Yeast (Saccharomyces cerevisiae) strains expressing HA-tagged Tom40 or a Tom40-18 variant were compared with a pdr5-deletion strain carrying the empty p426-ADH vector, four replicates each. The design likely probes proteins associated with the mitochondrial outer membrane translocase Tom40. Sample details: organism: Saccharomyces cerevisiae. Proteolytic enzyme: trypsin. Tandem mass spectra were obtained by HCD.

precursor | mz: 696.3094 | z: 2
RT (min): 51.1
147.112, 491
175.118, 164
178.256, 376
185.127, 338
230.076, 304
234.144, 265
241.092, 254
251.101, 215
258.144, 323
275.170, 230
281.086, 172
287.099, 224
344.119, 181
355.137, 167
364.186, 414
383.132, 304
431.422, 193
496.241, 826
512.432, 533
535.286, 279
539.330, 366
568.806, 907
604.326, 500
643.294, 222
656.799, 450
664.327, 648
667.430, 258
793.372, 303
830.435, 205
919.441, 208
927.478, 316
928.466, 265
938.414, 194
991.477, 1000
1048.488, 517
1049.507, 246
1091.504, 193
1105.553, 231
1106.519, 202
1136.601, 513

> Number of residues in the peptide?
It has 14 residues.

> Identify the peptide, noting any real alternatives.
1) GDGGGGPTEEM[Oxidation]LQK: 0.99

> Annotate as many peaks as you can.
147.112 y1, 230.076 b3, 258.144 y2-NH3, 275.170 y2, 287.099 b4, 344.119 b5, 383.132 b6-H2O, 496.241 y8 2+, 535.286 y4, 664.327 y5, 793.372 y6, 927.478 y8-CH4SO, 991.477 y8, 1048.488 y9

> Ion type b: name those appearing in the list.
b3, b4 and b5.

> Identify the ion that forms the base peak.
Identity of m/z 991.477: y8 - the last 8 residues (PTEEMLQK), charge 1+.